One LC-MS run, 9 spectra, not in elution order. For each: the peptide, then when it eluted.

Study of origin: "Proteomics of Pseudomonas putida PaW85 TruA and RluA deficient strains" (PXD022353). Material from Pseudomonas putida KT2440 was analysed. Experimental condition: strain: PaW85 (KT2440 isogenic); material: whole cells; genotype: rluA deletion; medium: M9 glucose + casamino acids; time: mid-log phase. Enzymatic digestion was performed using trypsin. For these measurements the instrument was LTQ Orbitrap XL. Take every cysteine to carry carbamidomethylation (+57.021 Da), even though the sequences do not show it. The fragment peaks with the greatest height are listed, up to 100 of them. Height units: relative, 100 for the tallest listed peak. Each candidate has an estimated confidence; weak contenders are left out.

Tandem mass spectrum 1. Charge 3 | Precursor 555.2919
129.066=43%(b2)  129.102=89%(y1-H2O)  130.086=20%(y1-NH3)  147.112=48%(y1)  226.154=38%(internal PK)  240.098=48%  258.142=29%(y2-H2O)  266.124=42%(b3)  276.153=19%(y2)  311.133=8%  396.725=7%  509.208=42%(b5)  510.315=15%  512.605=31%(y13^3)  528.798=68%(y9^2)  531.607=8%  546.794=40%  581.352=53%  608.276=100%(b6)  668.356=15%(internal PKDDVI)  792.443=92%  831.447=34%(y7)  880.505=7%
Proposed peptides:
1) AGHQDVPKDDVIIEK: 99%
Elution time: 63.6 minutes

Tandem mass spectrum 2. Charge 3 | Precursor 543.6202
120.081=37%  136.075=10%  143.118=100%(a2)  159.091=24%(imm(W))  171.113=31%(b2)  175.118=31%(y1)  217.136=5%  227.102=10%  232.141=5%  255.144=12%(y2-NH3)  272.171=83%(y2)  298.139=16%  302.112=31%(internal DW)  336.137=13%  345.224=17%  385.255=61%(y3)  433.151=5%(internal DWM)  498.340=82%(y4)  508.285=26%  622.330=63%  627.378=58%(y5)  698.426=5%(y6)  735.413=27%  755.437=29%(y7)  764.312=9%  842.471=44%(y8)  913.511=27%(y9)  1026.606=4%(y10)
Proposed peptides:
1) GLDWMLASGAELLPR: 99%
Elution time: 239.1 minutes

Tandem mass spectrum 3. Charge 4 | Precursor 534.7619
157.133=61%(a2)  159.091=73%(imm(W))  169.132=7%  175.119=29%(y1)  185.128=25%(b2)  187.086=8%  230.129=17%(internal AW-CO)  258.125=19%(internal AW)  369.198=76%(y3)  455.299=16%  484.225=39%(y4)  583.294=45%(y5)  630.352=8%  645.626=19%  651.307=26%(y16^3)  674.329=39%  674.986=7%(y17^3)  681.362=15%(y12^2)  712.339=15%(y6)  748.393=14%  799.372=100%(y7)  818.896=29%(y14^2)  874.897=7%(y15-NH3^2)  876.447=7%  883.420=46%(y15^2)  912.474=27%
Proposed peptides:
1) IAWECDHALKISEVDGHR: 99%
Elution time: 114.2 minutes

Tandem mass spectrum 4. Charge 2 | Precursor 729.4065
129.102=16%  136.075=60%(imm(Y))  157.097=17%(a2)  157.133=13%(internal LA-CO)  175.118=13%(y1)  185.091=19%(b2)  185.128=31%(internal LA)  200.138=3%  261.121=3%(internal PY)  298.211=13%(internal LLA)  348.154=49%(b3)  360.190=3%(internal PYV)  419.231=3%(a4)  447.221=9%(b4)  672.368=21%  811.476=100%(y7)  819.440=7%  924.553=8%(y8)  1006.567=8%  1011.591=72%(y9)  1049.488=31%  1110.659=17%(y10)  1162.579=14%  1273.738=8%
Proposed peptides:
1) SPYVSLPNLLAQR: 99%
Elution time: 188.1 minutes

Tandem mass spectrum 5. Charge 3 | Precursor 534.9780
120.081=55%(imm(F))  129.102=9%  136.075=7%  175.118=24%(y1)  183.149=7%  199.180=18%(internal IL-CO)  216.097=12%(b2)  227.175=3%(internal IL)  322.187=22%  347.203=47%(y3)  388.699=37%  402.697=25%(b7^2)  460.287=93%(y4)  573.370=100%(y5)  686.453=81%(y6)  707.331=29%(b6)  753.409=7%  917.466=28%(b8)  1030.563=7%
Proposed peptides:
1) SQDKTFPILILTAR: 99%
Elution time: 182.9 minutes

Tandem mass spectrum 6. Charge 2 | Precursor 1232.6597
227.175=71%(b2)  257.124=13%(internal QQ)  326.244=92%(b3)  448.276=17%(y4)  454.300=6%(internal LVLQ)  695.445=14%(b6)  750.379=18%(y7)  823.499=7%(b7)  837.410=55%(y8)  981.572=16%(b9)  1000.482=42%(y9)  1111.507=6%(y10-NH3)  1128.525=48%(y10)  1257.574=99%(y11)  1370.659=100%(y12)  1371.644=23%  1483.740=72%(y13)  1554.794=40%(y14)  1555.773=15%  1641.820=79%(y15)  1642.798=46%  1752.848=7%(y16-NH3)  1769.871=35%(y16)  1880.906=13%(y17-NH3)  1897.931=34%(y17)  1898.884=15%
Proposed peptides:
1) LLVLQQQSALLEQYSGNMTTVK: 99%
Elution time: 204.9 minutes

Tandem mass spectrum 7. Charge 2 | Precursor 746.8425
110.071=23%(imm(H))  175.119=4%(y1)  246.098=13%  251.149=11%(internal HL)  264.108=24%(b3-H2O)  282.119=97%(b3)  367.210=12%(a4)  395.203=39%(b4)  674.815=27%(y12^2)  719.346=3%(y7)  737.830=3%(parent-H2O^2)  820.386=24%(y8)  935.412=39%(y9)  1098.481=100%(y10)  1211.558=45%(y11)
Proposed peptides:
1) GSHLYDTNSGNTAR: 99%
Elution time: 40.1 minutes

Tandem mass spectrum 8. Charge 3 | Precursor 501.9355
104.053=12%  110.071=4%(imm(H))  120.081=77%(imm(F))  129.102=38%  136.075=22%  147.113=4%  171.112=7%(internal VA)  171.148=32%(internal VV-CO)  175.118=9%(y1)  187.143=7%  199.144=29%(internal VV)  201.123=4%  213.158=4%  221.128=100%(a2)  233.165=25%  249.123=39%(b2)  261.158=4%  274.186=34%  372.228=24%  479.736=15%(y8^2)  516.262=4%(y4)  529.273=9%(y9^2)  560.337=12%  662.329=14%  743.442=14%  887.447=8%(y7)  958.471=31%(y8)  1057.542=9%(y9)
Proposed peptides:
1) TFVVVAEELHFGR: 99%
Elution time: 178.1 minutes

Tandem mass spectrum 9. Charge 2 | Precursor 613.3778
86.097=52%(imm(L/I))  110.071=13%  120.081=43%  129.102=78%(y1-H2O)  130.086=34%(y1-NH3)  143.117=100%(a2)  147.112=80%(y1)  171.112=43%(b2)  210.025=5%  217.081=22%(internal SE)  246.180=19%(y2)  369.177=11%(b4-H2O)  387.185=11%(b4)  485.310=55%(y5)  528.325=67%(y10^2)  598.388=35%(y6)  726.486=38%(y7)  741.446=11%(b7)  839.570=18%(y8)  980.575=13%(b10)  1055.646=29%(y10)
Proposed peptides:
1) GISELKLPAAVK: 99%
Elution time: 122.6 minutes